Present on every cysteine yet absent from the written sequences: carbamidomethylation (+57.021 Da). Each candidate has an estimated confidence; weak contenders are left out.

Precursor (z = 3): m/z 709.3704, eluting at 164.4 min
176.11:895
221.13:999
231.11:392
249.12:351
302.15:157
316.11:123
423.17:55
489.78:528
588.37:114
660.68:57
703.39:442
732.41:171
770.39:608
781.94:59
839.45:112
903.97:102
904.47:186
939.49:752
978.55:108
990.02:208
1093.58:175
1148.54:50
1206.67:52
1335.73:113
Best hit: FTAEDVKEIDFKDLNTLK [confident]
Modified residues: none; Mass error: -2.3 ppm; Intensity explained: 76%; Bonds covered: 12 of 17; Observed mass: 2125.089 Da
What each peak is: 221.13 a2 | 231.11 b2-H2O | 249.12 b2 | 302.15 b3-H2O | 316.11 internal AED | 489.78 y8++ | 588.37 y5 | 703.39 y6 | 732.41 y12++ | 781.94 y13++ | 839.45 y14++ | 903.97 y15++ | 904.47 y15++ isotope | 939.49 y16++ | 978.55 y8 | 990.02 y17++ | 1093.58 y9 | 1148.54 b10 | 1206.67 y10 | 1335.73 y11

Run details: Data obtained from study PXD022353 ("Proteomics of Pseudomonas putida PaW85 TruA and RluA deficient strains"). The sample comes from Pseudomonas putida KT2440. Experimental condition: strain: PaW85 (KT2440 isogenic); material: whole cells; genotype: rluA deletion; medium: M9 glucose + casamino acids; time: mid-log phase. The proteins had been digested by trypsin. The mass spectrometer was LTQ Orbitrap XL.